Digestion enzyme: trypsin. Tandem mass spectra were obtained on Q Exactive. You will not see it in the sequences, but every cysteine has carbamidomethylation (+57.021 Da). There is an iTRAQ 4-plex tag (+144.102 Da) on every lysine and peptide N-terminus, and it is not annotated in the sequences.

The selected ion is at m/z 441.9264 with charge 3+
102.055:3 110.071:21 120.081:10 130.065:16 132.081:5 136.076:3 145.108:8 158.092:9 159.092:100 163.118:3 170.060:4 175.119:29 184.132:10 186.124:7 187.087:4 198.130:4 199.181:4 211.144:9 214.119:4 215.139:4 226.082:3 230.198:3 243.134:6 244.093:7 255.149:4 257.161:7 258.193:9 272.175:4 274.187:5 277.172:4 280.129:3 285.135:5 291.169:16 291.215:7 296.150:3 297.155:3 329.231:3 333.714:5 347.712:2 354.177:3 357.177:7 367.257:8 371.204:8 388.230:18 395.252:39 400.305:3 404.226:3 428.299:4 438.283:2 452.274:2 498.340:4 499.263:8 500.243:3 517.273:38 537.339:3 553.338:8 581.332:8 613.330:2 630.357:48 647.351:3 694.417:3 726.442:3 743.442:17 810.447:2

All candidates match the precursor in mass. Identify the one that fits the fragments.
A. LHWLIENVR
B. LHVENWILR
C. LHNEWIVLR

Which one? A, LHWLIENVR. For the b and y ions, the match counts are 13 for A, 4 for B and 5 for C.

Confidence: 99%
Ion assignments: 159.092 (immonium W), 630.357 (y5+), 395.252 (b2+), 517.273 (y4+), 175.119 (y1+), 110.071 (immonium H), 388.230 (y3+), 743.442 (y6+), 291.169 (b3++), 158.092 (y1-NH3+), 258.193 (b1+), 371.204 (y3-NH3+), 581.332 (b3+), 367.257 (a2+), 499.263 (y4-H2O+), 553.338 (a3+), 145.108 (cleaved tag), 244.093 (internal EN), 257.161 (y2-NH3+), 357.177 (internal IEN), 186.124 (internal NV-CO), 243.134 (internal IE), 274.187 (y2+), 215.139 (internal IE-CO), 198.130 (b2++), 214.119 (internal NV), 226.082 (internal EN-H2O), 500.243 (y4-NH3+), 230.198 (a1+), 694.417 (b4+), 102.055 (immonium E), 613.330 (y5-NH3+), 347.712 (b4++)